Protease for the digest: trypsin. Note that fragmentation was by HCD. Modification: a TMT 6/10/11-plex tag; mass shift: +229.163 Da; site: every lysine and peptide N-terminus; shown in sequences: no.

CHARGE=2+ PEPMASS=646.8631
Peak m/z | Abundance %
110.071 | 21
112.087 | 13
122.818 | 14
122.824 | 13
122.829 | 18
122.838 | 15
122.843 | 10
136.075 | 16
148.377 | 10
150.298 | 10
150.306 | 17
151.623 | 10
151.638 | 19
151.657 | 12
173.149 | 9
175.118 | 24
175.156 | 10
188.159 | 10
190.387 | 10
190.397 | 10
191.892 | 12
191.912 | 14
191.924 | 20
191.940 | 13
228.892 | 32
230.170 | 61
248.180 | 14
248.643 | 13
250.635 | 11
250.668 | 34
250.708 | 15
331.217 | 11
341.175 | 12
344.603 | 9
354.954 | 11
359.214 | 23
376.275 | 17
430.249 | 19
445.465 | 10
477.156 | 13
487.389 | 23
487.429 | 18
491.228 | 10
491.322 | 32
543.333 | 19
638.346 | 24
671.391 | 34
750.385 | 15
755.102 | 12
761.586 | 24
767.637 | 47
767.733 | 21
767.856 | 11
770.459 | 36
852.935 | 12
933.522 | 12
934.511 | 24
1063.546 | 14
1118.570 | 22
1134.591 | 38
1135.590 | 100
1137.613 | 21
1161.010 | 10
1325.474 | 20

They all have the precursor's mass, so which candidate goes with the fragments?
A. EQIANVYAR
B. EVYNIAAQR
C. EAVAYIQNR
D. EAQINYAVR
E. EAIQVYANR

Answer E: EAIQVYANR.

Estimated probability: 0.99
Marked peaks: {"y(1)": 175.118, "y(6)": 750.385, "y(8)": 934.511, "b(1)": 359.214, "b(2)": 430.249, "b(3)": 543.333, "b(4)": 671.391, "b(5)": 770.459, "b(6)": 933.522, "a(1)": 331.217, "p-NH3++": 638.346, "R-NH3 immonium": 112.087, "Y immonium": 136.075, "whole tag": 230.170}